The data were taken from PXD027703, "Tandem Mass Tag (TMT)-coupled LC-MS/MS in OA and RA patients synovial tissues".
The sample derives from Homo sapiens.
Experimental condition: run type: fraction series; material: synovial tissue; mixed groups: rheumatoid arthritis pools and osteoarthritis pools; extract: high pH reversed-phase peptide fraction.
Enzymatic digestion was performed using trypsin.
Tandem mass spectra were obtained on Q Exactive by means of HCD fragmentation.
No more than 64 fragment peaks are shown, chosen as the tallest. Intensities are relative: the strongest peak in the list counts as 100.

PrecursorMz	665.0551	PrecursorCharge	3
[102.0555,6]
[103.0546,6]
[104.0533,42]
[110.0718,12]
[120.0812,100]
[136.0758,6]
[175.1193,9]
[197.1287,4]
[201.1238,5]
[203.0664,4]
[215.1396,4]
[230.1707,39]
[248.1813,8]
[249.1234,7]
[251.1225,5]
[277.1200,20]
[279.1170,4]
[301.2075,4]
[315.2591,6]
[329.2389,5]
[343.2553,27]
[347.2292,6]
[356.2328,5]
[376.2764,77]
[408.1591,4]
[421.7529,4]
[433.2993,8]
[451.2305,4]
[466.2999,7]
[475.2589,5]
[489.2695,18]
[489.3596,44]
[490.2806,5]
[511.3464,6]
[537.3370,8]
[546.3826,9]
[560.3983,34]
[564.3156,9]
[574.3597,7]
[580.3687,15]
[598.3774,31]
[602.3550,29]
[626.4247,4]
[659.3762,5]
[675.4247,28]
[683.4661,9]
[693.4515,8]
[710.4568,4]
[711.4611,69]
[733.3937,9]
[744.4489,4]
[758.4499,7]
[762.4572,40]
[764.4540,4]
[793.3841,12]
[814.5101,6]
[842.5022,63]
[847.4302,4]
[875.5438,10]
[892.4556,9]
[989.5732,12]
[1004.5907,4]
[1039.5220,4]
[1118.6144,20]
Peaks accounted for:
376.2764: y1
489.3596: y2
560.3983: y3
675.4247: y4
762.4572: y5
875.5438: y6
1004.5907: y7
343.2553: b1
511.3464: b3
598.3774: b4
711.4611: b5
842.5022: b6
989.5732: b7
1118.6144: b8
744.4489: y5-H2O
733.3937: y11-NH3++
580.3687: b4-H2O
693.4515: b5-H2O
315.2591: a1
683.4661: a5
814.5101: a6
659.3762: precursor-NH3+++
201.1238: int. SL
203.0664: int. SD
249.1234: int. FE-CO
251.1225: int. MF-CO
277.1200: int. FE
279.1170: int. MF
408.1591: int. MFE
102.0555: imm. E
104.0533: imm. M
120.0812: imm. F
230.1707: intact tag
Call: (tmt)-LPASLMFEISDALK(tmt)
Posterior probability: 99%
Could also be: nothing close
Precursor error: +3.2 ppm | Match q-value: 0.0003